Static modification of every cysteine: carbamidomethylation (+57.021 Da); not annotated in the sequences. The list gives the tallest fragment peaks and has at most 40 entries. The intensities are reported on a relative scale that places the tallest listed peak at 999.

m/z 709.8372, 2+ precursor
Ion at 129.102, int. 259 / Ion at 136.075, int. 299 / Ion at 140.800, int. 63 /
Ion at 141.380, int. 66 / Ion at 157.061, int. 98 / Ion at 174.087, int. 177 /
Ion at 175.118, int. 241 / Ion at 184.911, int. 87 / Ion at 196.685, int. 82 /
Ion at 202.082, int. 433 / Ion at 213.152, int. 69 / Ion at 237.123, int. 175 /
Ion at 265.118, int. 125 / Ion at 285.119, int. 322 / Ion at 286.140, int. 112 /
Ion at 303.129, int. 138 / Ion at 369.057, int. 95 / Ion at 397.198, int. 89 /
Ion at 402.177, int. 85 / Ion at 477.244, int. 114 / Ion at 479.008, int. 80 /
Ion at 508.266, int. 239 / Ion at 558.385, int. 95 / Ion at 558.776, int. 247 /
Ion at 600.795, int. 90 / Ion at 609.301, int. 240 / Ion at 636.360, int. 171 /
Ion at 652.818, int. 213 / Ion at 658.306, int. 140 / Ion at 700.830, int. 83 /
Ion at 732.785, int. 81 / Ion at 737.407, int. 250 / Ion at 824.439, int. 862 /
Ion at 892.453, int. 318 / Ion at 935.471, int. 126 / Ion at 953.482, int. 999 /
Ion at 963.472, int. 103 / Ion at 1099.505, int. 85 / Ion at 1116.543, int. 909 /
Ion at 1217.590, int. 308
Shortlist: {"NSTYESTKFWR": "99%"}
Modified residues: none
Cleavages seen: 9 of 10
Protein match: Outer membrane protein beta-barrel domain-containing protein (Fjoh_1316, A5FKC0)
Precursor neutral mass: 1417.660 Da
Order not fixed by the main ion series: F9-W10
Peak assignments:
- 175.118: y1
- 508.266: y3
- 636.360: y4
- 737.407: y5
- 824.439: y6
- 953.482: y7
- 477.244: y7 2+
- 1116.543: y8
- 558.776: y8 2+
- 1217.590: y9
- 609.301: y9 2+
- 652.818: y10 2+
- 202.082: b2
- 303.129: b3
- 935.471: y7-H2O
- 285.119: b3-H2O
- 174.087: a2
- 700.830: precursor-H2O 2+
- 237.123: internal TY-CO
- 265.118: internal TY
- 136.075: imm(Y)

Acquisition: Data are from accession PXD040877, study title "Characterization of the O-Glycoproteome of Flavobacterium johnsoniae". The sample originates from Flavobacterium johnsoniae UW101. Conditions of this sample: strain: UW101; extract: SDS-PAGE gel bands, trypsin digest. Digested with trypsin. The experiment used Orbitrap Fusion Lumos as its mass spectrometer.